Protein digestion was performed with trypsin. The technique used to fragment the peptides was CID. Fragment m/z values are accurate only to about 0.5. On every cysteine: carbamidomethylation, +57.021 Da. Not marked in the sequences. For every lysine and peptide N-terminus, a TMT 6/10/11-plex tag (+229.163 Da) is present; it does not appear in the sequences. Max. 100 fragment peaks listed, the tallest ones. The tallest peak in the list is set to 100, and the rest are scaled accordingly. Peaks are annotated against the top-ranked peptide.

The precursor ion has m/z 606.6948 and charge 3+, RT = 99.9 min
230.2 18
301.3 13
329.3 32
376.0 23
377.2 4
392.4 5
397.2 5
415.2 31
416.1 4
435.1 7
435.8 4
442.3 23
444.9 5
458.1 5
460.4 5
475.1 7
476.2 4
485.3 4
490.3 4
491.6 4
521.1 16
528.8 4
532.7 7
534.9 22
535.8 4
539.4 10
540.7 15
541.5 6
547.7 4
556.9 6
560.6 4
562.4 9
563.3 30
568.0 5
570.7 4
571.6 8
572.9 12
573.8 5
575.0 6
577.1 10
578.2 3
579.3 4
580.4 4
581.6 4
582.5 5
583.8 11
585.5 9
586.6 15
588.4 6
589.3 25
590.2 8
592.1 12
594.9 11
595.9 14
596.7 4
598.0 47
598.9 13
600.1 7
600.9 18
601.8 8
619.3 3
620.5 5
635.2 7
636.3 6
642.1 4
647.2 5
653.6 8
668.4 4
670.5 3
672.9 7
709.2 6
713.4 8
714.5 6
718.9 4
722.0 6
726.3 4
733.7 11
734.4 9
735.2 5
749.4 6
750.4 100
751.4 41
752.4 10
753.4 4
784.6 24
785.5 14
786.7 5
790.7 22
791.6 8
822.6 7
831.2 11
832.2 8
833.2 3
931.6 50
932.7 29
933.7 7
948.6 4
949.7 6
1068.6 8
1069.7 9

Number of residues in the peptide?
A total of 12 residues.

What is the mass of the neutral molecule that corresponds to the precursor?
1817.063 Da, where the mass equals 3 times (m/z − 1.00728).

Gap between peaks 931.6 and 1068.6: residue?
The match is histidine (H): gap 137.0, residue mass 137.1.

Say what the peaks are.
{"y4": 750.4, "b7": 931.6, "y4 isotope": 751.4, "b7 isotope": 932.7, "b6": 784.6, "y4^2 or y1": 376.0, "b8^2": 534.9, "b6 isotope": 785.5, "b9^2": 583.8, "y2": 539.4, "y9^2 or y3": 653.6, "b8": 1068.6, "b5": 713.4}

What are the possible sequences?
GLLSLAFHPNYK
Conf.: confident

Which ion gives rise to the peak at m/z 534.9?
The ion b8^2 gives the peak at m/z 534.9; it corresponds to the first 8 residues (GLLSLAFH), charge 2+.

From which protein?
Hedgehog-interacting protein (HHIP, Q96QV1), residues 283 to 294.